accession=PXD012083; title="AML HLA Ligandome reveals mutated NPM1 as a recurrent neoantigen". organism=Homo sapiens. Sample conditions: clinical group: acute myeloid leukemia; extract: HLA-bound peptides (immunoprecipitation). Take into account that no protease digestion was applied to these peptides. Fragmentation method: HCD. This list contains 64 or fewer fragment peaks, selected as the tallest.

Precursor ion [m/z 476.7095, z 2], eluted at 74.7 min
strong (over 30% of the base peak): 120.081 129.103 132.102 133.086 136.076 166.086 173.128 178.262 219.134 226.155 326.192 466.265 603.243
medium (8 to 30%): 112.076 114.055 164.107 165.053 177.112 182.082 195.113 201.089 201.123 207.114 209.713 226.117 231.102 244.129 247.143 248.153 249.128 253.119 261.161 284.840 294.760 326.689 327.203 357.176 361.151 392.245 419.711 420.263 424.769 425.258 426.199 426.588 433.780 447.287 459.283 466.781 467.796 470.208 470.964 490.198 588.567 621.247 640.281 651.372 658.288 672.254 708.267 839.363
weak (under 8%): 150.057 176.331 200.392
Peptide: (+42.01)-ADKMDMSL (prob. 98%)
PTMs: acetylation on the N-terminus
Molecular formula: C38H65N9O15S2
Cleavages seen: 5 of 7
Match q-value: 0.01
Species: Homo sapiens
Measured neutral mass: 951.404 Da
Fragment ions: b1 114.06, y1 132.10, a2 201.09, y2-H2O 201.12, y2 219.13, b3 357.18, b4-H2O 470.21, DKMD internal 490.20, b5 603.24, y7 839.36